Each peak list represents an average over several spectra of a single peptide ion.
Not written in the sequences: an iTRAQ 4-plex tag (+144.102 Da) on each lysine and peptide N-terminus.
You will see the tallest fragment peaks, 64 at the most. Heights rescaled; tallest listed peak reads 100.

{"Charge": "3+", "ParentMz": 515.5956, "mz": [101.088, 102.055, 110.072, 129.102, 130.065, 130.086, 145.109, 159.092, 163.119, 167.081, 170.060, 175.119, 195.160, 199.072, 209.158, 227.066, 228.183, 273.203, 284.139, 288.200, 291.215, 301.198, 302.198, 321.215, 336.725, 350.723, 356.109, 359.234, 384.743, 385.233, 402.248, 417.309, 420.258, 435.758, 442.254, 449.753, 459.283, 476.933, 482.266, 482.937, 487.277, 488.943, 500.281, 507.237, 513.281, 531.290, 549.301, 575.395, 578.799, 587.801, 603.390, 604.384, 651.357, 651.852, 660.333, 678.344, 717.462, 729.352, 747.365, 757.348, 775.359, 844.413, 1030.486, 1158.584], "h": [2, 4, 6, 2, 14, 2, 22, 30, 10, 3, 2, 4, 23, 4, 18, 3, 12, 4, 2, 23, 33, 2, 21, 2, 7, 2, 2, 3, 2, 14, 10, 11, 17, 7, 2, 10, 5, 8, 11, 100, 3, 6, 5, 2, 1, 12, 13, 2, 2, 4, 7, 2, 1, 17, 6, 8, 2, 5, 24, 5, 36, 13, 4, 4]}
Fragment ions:
- 291.215: y1
- 420.258: y2
- 549.301: y3
- 678.344: y4
- 417.309: b1
- 209.158: b1²⁺
- 603.390: b2
- 302.198: b2²⁺
- 350.723: b3²⁺
- 273.203: y1-H2O
- 402.248: y2-H2O
- 531.290: y3-H2O
- 660.333: y4-H2O
- 747.365: y5-H3PO4
- 844.413: y6-H3PO4
- 1030.486: y7-H3PO4
- 385.233: b4-H3PO4²⁺
- 449.753: b5-H3PO4²⁺
- 578.799: b7-H3PO4²⁺
- 575.395: a2
- 482.937: prec-H3PO4³⁺
- 284.139: int(WP)
- 102.055: imm. E
- 159.092: imm. W
- 145.109: tag ion
- 604.384: b2+i
Ranking:
- KWPS(ph)EEEK | very high
Modified residues: phosphorylation on S4 | Calculated monoisotopic mass: 1543.7649 Da | Intensity explained: 61% | Bond coverage: 7 of 7 | Protein match: Ubiquitin carboxyl-terminal hydrolase 45 (Usp45, Q8K387) | Residues: 449-456 | Protein's organism: Mus musculus

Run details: Taxon: Mus musculus. Fragmentation method: HCD.